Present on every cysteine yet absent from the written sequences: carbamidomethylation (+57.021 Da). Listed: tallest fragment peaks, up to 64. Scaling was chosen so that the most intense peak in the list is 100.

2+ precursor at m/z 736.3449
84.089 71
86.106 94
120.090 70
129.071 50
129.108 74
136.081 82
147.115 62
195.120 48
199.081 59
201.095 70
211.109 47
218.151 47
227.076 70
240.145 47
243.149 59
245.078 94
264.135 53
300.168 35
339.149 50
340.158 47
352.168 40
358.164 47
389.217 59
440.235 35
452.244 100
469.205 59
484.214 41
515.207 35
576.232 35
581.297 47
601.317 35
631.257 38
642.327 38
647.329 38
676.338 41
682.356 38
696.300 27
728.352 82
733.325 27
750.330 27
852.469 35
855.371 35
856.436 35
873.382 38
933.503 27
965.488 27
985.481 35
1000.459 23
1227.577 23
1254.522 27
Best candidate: EDLEEKFESFAK
How sure: 0.99
Mods: none; Formula: C66H98N14O24; Calculated mass: 1470.6878 Da; Mass error: -8.6 ppm; Share of listed intensity explained: 31%; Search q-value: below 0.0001; Measured neutral mass: 1470.675 Da; Residues whose order the peaks leave open: E1-D2, S9-F10
Matched peaks: 147.115 -> y1 | 218.151 -> y2 | 452.244 -> y4 | 581.297 -> y5 | 728.352 -> y6 | 856.436 -> y7 | 985.481 -> y8 | 1227.577 -> y10 | 245.078 -> b2 | 358.164 -> b3 | 1254.522 -> b10 | 340.158 -> b3-H2O | 469.205 -> b4-H2O | 873.382 -> b7-H2O

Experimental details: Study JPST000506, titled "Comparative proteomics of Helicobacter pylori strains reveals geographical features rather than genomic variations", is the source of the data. Experimental condition: organism: Helicobacter pylori. Enzymatic digestion was performed using trypsin.